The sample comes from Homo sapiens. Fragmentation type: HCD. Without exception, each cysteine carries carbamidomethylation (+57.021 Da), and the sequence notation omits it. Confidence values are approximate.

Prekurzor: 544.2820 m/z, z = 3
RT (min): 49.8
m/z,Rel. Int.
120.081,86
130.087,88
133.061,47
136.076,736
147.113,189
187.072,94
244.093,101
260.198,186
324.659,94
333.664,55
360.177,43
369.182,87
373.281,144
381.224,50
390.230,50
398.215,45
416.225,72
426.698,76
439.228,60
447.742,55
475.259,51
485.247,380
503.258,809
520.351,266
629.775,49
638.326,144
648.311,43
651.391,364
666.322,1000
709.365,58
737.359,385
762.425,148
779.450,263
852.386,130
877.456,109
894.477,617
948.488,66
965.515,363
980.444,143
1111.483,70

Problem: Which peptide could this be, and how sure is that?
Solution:
1. RGTTSYADQMFLLK, high

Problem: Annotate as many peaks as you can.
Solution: 120.081: imm F, 130.087: y1-NH3, 136.076: imm Y, 147.113: y1, 187.072: internal AD, 244.093: internal DQ, 260.198: y2, 324.659: b6-H2O^2, 333.664: b6^2, 360.177: b7-H2O^2, 369.182: b7^2, 373.281: y3, 390.230: y6^2, 398.215: b4-H2O, 416.225: b4, 426.698: b8^2, 439.228: y7-NH3^2, 447.742: y7^2, 475.259: a5, 485.247: b5-H2O, 503.258: b5, 520.351: y4, 629.775: b11^2, 638.326: a6, 648.311: b6-H2O, 651.391: y5, 666.322: b6, 709.365: a7, 737.359: b7, 762.425: y6-NH3, 779.450: y6, 852.386: b8, 877.456: y7-NH3, 894.477: y7, 948.488: y8-NH3, 965.515: y8, 980.444: b9, 1111.483: b10

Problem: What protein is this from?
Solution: Short transient receptor potential channel 4-associated protein (TRPC4AP, Q8TEL6), residues 544 to 557.

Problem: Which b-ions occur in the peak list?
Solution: b4, b5, b6, b7, b8, b9, b10 and b11.

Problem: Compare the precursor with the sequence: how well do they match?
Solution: The computed m/z is 544.2801; the error is therefore +3.5 ppm.